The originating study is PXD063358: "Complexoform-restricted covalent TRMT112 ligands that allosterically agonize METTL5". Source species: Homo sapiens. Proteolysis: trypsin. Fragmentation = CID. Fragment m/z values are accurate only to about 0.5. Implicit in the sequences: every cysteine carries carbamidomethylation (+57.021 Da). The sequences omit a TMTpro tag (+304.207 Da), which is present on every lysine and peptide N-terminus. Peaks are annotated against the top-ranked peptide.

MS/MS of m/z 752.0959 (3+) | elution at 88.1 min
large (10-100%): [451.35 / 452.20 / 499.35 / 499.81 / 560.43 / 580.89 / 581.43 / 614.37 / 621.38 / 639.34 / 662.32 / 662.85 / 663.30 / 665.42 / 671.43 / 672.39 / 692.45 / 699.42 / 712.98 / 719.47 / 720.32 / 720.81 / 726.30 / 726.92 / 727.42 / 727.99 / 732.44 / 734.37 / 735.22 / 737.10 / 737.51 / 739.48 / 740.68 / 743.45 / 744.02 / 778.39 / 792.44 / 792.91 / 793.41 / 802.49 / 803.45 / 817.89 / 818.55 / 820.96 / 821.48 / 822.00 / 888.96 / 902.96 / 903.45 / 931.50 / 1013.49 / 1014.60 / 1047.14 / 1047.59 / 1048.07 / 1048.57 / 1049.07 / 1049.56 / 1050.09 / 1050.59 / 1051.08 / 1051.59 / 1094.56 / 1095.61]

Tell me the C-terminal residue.
K (lysine).

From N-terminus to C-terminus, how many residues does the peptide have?
It has 10 residues.

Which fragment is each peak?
[(451.35, "y1"), (452.20, "y1 isotope"), (499.35, "b3^2+"), (580.89, "b4^2+"), (614.37, "y2"), (662.32, "b5^2+"), (671.43, "y3"), (672.39, "y3 isotope"), (727.42, "b6^2+"), (737.51, "b1"), (792.91, "b7^2+"), (802.49, "y4"), (803.45, "y4 isotope"), (820.96, "b8^2+"), (902.96, "b9^2+"), (931.50, "y5"), (1094.56, "y6"), (1095.61, "y6 isotope")]

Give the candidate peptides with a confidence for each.
KFLYYEMGYK
P(correct): 99%

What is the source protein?
Glycerol-3-phosphate dehydrogenase, mitochondrial (GPD2, P43304), residues 597 to 606.

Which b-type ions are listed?
b1, b3, b4, b5, b6, b7, b8 and b9.

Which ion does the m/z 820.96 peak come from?
Assignment for m/z 820.96: b8^2+, i.e. the first 8 residues (KFLYYEMG), charge 2+.

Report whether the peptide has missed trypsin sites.
1, namely after K1.